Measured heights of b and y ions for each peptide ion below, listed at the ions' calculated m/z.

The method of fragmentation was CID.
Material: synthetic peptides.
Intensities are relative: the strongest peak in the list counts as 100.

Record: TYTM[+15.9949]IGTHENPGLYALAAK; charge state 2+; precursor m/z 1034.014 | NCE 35
402.271   7 (y4)
473.308   14 (y5)
636.372   21 (y6)
721.375   14 (y14²⁺)
777.917   14 (y15²⁺)
797.864   21 (b14²⁺)
806.477   7 (y8)
833.383   36 (b15²⁺)
851.435   21 (y16²⁺)
889.925   21 (b16²⁺)
901.959   57 (y17²⁺)
903.530   100 (y9)
921.413   21 (b8)
925.443   21 (b17²⁺)
960.962   14 (b18²⁺)
983.491   14 (y18²⁺)
1017.573   43 (y10)
1050.456   21 (b9)
1146.615   57 (y11)
1164.499   64 (b10)
1283.674   57 (y12)
1384.722   21 (y13)
1431.657   21 (b13)
1441.743   79 (y14)
1554.828   14 (y15)
1594.721   14 (b14)
1665.758   14 (b15)
1778.842   14 (b16)
1849.879   14 (b17)

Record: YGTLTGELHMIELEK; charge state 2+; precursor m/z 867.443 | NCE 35
276.155   5 (y2)
322.140   9 (b3)
389.239   19 (y3)
435.224   2 (b4)
486.743   1 (b9²⁺)
518.282   30 (y4)
536.271   5 (b5)
593.293   1 (b6)
599.810   5 (y10²⁺)
608.805   1 (b11²⁺)
631.366   21 (y5)
650.334   24 (y11²⁺)
673.326   6 (b12²⁺)
706.876   30 (y12²⁺)
722.336   5 (b7)
729.869   3 (b13²⁺)
757.400   25 (y13²⁺)
762.407   36 (y6)
785.911   16 (y14²⁺)
794.390   7 (b14²⁺)
835.420   13 (b8)
899.466   65 (y7)
972.479   20 (b9)
1012.550   43 (y8)
1103.519   20 (b10)
1141.592   21 (y9)
1198.614   100 (y10)
1216.603   32 (b11)
1299.661   70 (y11)
1345.646   26 (b12)
1412.745   5 (y12)
1458.730   18 (b13)
1570.815   2 (y14)
1587.772   22 (b14)

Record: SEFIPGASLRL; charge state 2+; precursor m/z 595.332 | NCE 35
217.082   4 (b2)
357.219   4 (y7²⁺)
364.150   33 (b3)
413.761   2 (y8²⁺)
477.234   46 (b4)
487.295   2 (y9²⁺)
488.319   4 (y4)
529.785   9 (b10²⁺)
574.287   2 (b5)
616.378   2 (y6)
702.346   3 (b7)
713.430   100 (y7)
826.515   4 (y8)
973.583   5 (y9)

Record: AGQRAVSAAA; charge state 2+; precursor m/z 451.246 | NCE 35
161.092   4 (y2)
257.124   2 (b3)
371.204   22 (b8²⁺)
406.722   100 (b9²⁺)
415.728   2 (y9²⁺)
741.400   17 (b8)
812.437   2 (b9)

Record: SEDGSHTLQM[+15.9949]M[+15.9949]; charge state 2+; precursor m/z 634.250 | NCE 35
217.082   5 (b2)
313.089   79 (y2)
332.109   7 (b3)
389.130   1 (b4)
440.189   2 (y7²⁺)
441.147   31 (y3)
468.699   2 (y8²⁺)
476.162   2 (b5)
478.209   4 (b9²⁺)
526.213   20 (y9²⁺)
551.727   28 (b10²⁺)
554.231   7 (y4)
590.734   4 (y10²⁺)
613.221   15 (b6)
655.279   9 (y5)
714.269   8 (b7)
792.338   6 (y6)
827.353   49 (b8)
879.370   4 (y7)
936.391   13 (y8)
955.412   100 (b9)
1051.418   16 (y9)
1102.447   59 (b10)

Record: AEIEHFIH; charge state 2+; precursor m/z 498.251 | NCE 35
156.077   20 (y1)
201.087   20 (b2)
269.161   7 (y2)
277.148   4 (y4²⁺)
314.171   9 (b3)
341.669   2 (y5²⁺)
398.211   100 (y6²⁺)
416.229   15 (y3)
420.716   2 (b7²⁺)
443.214   5 (b4)
462.732   10 (y7²⁺)
553.288   34 (y4)
580.273   8 (b5)
682.331   32 (y5)
727.341   10 (b6)
795.415   30 (y6)
840.425   40 (b7)

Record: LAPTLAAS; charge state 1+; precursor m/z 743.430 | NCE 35
383.229   4 (b4)
496.313   15 (b5)
559.309   57 (y6)
567.350   45 (b6)
630.346   3 (y7)
638.387   100 (b7)

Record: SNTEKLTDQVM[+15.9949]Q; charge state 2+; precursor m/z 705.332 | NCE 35
294.112   47 (y2)
303.130   2 (b3)
387.703   1 (b7²⁺)
393.180   21 (y3)
432.173   8 (b4)
489.750   8 (y8²⁺)
521.239   19 (y4)
554.271   1 (y9²⁺)
558.780   8 (b10²⁺)
560.267   9 (b5)
604.795   16 (y10²⁺)
632.298   31 (b11²⁺)
636.266   47 (y5)
661.816   8 (y11²⁺)
673.352   76 (b6)
737.313   28 (y6)
774.399   65 (b7)
850.398   22 (y7)
889.426   35 (b8)
978.492   14 (y8)
1017.485   38 (b9)
1107.535   6 (y9)
1116.553   100 (b10)
1208.583   4 (y10)
1263.589   51 (b11)

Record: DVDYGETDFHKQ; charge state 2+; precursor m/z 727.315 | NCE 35
215.103   5 (b2)
275.171   12 (y2)
330.130   27 (b3)
412.230   12 (y3)
481.222   9 (y8²⁺)
493.193   7 (b4)
550.214   6 (b5)
559.299   24 (y4)
562.754   100 (y9²⁺)
620.267   89 (y10²⁺)
654.281   4 (b11²⁺)
669.802   44 (y11²⁺)
674.326   18 (y5)
679.257   12 (b6)
775.373   38 (y6)
780.305   5 (b7)
895.332   7 (b8)
904.416   17 (y7)
961.437   81 (y8)
1042.400   7 (b9)
1124.501   19 (y9)
1179.459   22 (b10)
1239.528   19 (y10)
1307.554   19 (b11)